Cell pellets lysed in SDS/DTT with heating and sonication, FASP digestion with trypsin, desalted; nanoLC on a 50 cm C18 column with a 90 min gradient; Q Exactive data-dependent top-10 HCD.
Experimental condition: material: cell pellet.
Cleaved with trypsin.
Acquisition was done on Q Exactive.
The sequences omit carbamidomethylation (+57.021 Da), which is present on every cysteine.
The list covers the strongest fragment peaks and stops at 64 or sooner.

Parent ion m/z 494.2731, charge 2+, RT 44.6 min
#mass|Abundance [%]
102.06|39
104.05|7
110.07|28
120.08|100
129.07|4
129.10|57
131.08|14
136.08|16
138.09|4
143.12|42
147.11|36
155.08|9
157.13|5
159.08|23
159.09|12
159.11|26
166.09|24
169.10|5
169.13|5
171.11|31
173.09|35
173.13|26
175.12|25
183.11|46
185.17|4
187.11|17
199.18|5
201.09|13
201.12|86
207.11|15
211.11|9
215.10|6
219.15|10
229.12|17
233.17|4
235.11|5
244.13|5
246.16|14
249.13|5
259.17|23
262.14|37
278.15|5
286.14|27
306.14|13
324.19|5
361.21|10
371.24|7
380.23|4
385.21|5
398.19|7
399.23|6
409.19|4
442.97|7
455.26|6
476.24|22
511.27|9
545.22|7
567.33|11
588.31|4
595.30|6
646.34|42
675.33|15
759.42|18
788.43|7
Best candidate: EVLGIDVDK (almost certain, 99%)
Modifications: none
Formula: C43H74N10O16
Calculated mass: 986.5284 Da
Explained intensity: 37%
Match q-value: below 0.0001
Protein match: Aminohydrolase SsnA (ssnA, A0A0B7GW06)
Residues: 416-424
Fragment annotation: a2 (201.12), y1-H2O (129.10), y6 (646.34), a1 (102.06), y2 (262.14), y1 (147.11), int. GID (286.14), y4 (476.24), y7 (759.42), b2 (229.12), y3 (361.21), b2-H2O (211.11), b4 (399.23), int. GIDV (385.21), y2-H2O (244.13), b3-H2O (324.19)